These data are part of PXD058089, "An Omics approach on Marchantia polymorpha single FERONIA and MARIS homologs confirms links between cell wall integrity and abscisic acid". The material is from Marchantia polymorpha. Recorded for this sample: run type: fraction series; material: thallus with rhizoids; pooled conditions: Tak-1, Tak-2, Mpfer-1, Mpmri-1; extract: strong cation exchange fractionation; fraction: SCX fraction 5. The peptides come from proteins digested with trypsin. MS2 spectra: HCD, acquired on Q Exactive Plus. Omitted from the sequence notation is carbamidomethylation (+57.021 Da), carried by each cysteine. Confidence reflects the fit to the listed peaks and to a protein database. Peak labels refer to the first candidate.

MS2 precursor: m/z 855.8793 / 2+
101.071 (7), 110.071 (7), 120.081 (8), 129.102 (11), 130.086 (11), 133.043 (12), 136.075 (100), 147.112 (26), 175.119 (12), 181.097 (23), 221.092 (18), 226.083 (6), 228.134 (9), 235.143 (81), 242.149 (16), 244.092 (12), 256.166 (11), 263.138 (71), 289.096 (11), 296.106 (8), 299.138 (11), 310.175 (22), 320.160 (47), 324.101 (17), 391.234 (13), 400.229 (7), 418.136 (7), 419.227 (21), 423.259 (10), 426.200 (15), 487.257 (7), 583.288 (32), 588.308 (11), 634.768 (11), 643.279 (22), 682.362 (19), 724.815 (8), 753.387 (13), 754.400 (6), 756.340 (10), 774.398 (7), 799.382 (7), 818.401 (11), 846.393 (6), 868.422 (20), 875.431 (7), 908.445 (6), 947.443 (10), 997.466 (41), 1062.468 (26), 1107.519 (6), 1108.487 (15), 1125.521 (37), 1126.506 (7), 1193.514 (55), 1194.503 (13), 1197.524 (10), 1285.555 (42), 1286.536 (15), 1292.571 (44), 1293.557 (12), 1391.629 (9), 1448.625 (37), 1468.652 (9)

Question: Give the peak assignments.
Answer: y1 at 147.112; y2 at 310.175; y3 at 423.259; y4 at 583.288; y5 at 682.362; y6 at 753.387; y7 at 868.422; y8 at 997.466; y9 at 1125.521; y10 at 1285.555; y10++ at 643.279; y11 at 1448.625; y11++ at 724.815; b2 at 263.138; b3 at 426.200; y1-H2O at 129.102; y1-NH3 at 130.086; y9-H2O at 1107.519; y9-NH3 at 1108.487; y10-NH3++ at 634.768; a2 at 235.143; internal CQ at 289.096; internal YC-CO at 296.106; internal YC at 324.101; internal CQE at 418.136; imm. Q at 101.071; imm. C(cam) at 133.043; imm. Y at 136.075

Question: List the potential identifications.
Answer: VYYCQEDAVCLYK
Chance of being right: 99%
Likely interfering peptide: YGVVVMDEETGEVQR, 2+, precursor 855.91. Ions: y1 at 175.119; b2 at 221.092; b3 at 320.160; b4 at 419.227; y5 at 588.308; y7 at 818.401; y8 at 947.443; y9 at 1062.468; y10 at 1193.514; y11 at 1292.571